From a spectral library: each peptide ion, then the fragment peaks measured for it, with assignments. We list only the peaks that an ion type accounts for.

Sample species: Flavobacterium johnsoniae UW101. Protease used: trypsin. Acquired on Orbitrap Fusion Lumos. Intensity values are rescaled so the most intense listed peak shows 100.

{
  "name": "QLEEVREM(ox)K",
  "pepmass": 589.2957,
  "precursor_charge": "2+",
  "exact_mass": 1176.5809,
  "mass": [129.101, 130.085, 147.112, 214.154, 224.138, 225.122, 230.148, 241.080, 242.149, 259.091, 294.147, 353.181, 354.165, 371.191, 404.202, 436.726, 468.724, 482.223, 483.208, 515.292, 516.243, 525.266, 557.295, 579.289, 580.290, 614.360, 660.346, 678.358, 738.374, 743.402, 789.388, 807.399, 866.435, 867.417, 872.443, 918.431, 936.441, 985.524, 1014.453, 1031.483, 1049.521],
  "I": [13, 6, 9, 43, 20, 13, 11, 3, 10, 9, 12, 6, 10, 4, 5, 3, 10, 9, 7, 7, 17, 8, 12, 12, 100, 10, 3, 21, 6, 11, 5, 24, 3, 22, 43, 9, 72, 6, 4, 3, 10],
  "assignment": ["y1-H2O", "y1-NH3", "y1", "a2", "b2-H2O", "b2-NH3", "y2-CH4SO", "internal-EE-H2O", "b2", "internal-EE", "y2", "b3-H2O", "b3-NH3", "b3", "y6(2+)", "y7-CH4SO(2+)", "y7(2+)", "b4-H2O", "b4-NH3", "y4-CH4SO", "b8(2+)", "y8(2+)", "precursor-CH4SO(2+)", "y4", "precursor-H2O(2+)", "y5-CH4SO", "y5-H2O", "y5", "b6-NH3", "y6-CH4SO", "y6-H2O", "y6", "b7-H2O", "b7-NH3", "y7-CH4SO", "y7-H2O", "y7", "y8-CH4SO", "b8-NH3", "b8", "y8"]
}
Estimated probability: 0.99

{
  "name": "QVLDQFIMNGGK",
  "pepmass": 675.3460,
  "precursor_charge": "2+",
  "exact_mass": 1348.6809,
  "mass": [120.080, 129.102, 130.085, 147.112, 200.139, 201.123, 204.134, 210.123, 211.107, 228.133, 229.117, 244.092, 261.155, 323.207, 324.191, 341.217, 357.176, 358.170, 360.133, 375.198, 391.161, 438.234, 439.220, 456.244, 489.212, 504.244, 506.238, 566.293, 567.277, 619.321, 666.341, 713.358, 714.346, 749.368, 766.389, 826.443, 877.422, 894.444, 992.451, 1009.473, 1071.528, 1104.550, 1105.527, 1122.557, 1221.621],
  "I": [10, 13, 7, 14, 100, 6, 11, 35, 13, 41, 19, 15, 38, 13, 15, 9, 25, 18, 6, 53, 13, 24, 16, 7, 15, 24, 89, 10, 7, 46, 33, 16, 14, 8, 52, 12, 36, 20, 11, 51, 9, 8, 7, 74, 8],
  "assignment": ["immonium F", "y1-H2O", "y1-NH3", "y1", "a2", "internal-LD-CO", "y2", "b2-H2O", "b2-NH3", "b2", "internal-LD", "internal-DQ", "y3", "b3-H2O", "b3-NH3", "b3", "internal-LDQ", "y4-NH3", "internal-MNGG", "y4", "internal-DQF", "b4-H2O", "b4-NH3", "b4", "y5-NH3", "internal-LDQF", "y5", "b5-H2O", "b5-NH3", "y6", "precursor-H2O(2+)", "b6-H2O", "b6-NH3", "y7-NH3", "y7", "b7-H2O", "y8-NH3", "y8", "y9-NH3", "y9", "b9-H2O", "y10-H2O", "y10-NH3", "y10", "y11"]
}
Estimated probability: 0.99

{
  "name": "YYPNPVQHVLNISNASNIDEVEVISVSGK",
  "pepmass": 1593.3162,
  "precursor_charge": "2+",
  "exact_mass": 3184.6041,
  "mass": [204.134, 212.103, 229.118, 291.167, 299.139, 309.156, 325.187, 390.235, 408.225, 462.246, 477.267, 536.284, 561.315, 590.352, 673.344, 674.399, 689.420, 818.463, 862.407, 917.530, 971.472, 999.473, 1013.008, 1046.572, 1070.547, 1098.538, 1161.601, 1211.621, 1421.731, 1422.738, 1430.248, 1430.748, 1438.749, 1439.752, 1475.767, 1546.798, 1584.802, 1585.298, 1639.835, 1747.869, 1748.876, 1974.984],
  "I": [10, 35, 11, 61, 17, 9, 18, 23, 15, 7, 100, 16, 12, 56, 18, 8, 34, 41, 8, 19, 10, 34, 11, 20, 8, 36, 21, 31, 11, 12, 18, 41, 29, 36, 11, 8, 8, 17, 7, 15, 24, 11],
  "assignment": ["y2", "internal-PN", "internal-ID", "y3", "a2", "internal-PNP", "internal-PVQ", "y4", "internal-PNPV", "internal-PVQH", "y5", "internal-PNPVQ", "internal-PVQHV", "y6", "internal-PNPVQH", "internal-PVQHVL", "y7", "y8", "b7", "y9", "a8", "b8", "b18(2+)", "y10", "a9", "b9", "y11", "b10", "b12-NH3", "b12-NH3+i", "y27(2+)", "y27(2+)+i", "b12", "b12+i", "y14", "y15", "precursor-NH3(2+)", "precursor-NH3(2+)+i", "b14", "y17", "y17+i", "y19"]
}
Estimated probability: 0.99

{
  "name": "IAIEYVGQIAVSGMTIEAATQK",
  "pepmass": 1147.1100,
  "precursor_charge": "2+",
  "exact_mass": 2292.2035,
  "mass": [185.128, 215.138, 230.113, 243.134, 293.113, 298.213, 314.171, 376.220, 477.236, 518.294, 647.343, 760.417, 874.470, 1049.539, 1136.566, 1235.630, 1306.666, 1307.674, 1419.755, 1604.842, 1605.839],
  "I": [65, 33, 27, 34, 32, 29, 39, 69, 62, 69, 30, 39, 43, 60, 100, 57, 84, 88, 68, 70, 89],
  "assignment": ["b2", "internal-TI", "internal-TQ", "internal-IE", "internal-EY", "b3", "internal-AIE", "y3", "internal-AIEY", "y5", "y6", "y7", "b8", "y10", "y11", "y12", "y13", "y13+i", "y14", "y16", "y16+i"]
}
Estimated probability: 0.99

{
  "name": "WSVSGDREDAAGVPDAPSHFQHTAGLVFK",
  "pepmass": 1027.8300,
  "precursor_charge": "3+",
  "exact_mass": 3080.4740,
  "mass": [159.091, 213.086, 230.113, 256.108, 274.118, 276.170, 284.124, 294.181, 393.249, 563.354, 634.393, 734.334, 734.887, 735.445, 770.405, 872.495, 876.442, 983.533, 1000.558, 1032.435, 1105.495, 1147.617, 1174.025, 1174.512, 1214.512, 1215.539, 1231.530, 1288.584, 1289.078, 1302.604, 1330.599, 1468.762, 1469.767, 1542.677, 1613.717, 1751.874],
  "I": [30, 23, 6, 8, 6, 10, 16, 52, 17, 12, 10, 7, 17, 8, 19, 14, 9, 6, 7, 34, 8, 19, 7, 13, 8, 9, 74, 6, 18, 88, 100, 17, 18, 73, 24, 11],
  "assignment": ["immonium W", "internal-PD", "internal-TAG", "b2-H2O", "b2", "y2-H2O", "internal-PDA", "y2", "y3", "y5", "y6", "internal-PSHFQH", "y13(2+)", "y7", "y14(2+)", "y8", "y16(2+)", "y9-NH3", "y9", "b9", "b21(2+)", "y10", "b22(2+)", "b11", "b12-NH3", "b23-H2O(2+)", "b12", "b25(2+)", "b25(2+)+i", "a13", "b13", "y13", "y13+i", "b15", "b16", "y16"]
}
Estimated probability: 0.99